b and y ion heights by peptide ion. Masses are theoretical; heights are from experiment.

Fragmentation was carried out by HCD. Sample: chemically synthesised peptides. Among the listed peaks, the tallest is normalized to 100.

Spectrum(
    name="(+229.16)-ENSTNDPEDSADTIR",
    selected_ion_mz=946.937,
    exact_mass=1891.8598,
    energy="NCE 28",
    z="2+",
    data=[(175.119, 10, "y1"), (288.203, 1, "y2"), (359.213, 8, "b1"), (389.251, 26, "y3"), (473.256, 5, "b2"), (504.278, 2, "y4"), (560.288, 3, "b3"), (575.315, 1, "y5"), (661.335, 2, "b4"), (662.347, 34, "y6"), (775.378, 3, "b5"), (777.374, 5, "y7"), (890.405, 100, "b6"), (1003.469, 76, "y9"), (1116.501, 3, "b8"), (1118.496, 1, "y10"), (1231.528, 12, "b9"), (1232.539, 6, "y11"), (1504.624, 4, "b12"), (1534.662, 1, "y14")]
)

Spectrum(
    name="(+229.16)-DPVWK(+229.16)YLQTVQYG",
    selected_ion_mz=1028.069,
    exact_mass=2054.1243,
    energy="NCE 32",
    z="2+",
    data=[(345.197, 58, "b1"), (367.161, 7, "y3"), (442.250, 3, "b2"), (541.318, 8, "b3"), (624.363, 14, "b6(2+)"), (680.905, 25, "b7(2+)"), (727.398, 6, "b4"), (744.934, 43, "b8(2+)"), (795.458, 70, "b9(2+)"), (844.992, 64, "b10(2+)"), (909.022, 100, "b11(2+)"), (990.553, 33, "b12(2+)"), (1084.656, 8, "b5"), (1247.719, 5, "b6"), (1328.741, 3, "y9"), (1360.803, 6, "b7"), (1488.861, 5, "b8"), (1514.820, 3, "y10"), (1710.942, 9, "y12")]
)

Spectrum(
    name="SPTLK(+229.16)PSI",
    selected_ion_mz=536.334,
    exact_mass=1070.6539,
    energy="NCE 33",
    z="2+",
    data=[(132.102, 6, "y1"), (185.092, 34, "b2"), (219.134, 11, "y2"), (286.140, 10, "b3"), (316.187, 100, "y3"), (378.744, 35, "b5(2+)"), (399.224, 5, "b4"), (427.271, 14, "b6(2+)"), (470.787, 21, "b7(2+)"), (492.818, 14, "y7(2+)"), (673.445, 36, "y4"), (756.482, 71, "b5"), (786.529, 13, "y5"), (887.576, 15, "y6")]
)

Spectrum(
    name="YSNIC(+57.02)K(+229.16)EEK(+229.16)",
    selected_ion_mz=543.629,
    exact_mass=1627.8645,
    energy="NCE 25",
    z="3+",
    data=[(251.103, 7, "b2"), (365.146, 13, "b3"), (376.276, 12, "y1"), (478.230, 7, "b4"), (496.313, 23, "y4(2+)"), (498.263, 4, "b6(2+)"), (505.318, 12, "y2"), (562.784, 5, "b7(2+)"), (576.328, 100, "y5(2+)"), (627.305, 2, "b8(2+)"), (632.870, 26, "y6(2+)"), (634.361, 15, "y3"), (638.260, 1, "b5"), (689.892, 27, "y7(2+)"), (733.408, 15, "y8(2+)")]
)

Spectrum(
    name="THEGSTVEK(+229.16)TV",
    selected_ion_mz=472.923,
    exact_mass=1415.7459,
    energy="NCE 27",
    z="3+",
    data=[(110.071, 7, "imm H"), (118.086, 10, "y1"), (219.134, 50, "y2"), (239.114, 19, "b2"), (353.221, 3, "y4(2+)"), (368.156, 10, "b3"), (421.188, 5, "b8(2+)"), (512.210, 7, "b5"), (576.392, 41, "y3"), (599.817, 100, "b9(2+)"), (613.258, 53, "b6"), (650.341, 26, "b10(2+)"), (705.434, 50, "y4"), (712.326, 24, "b7")]
)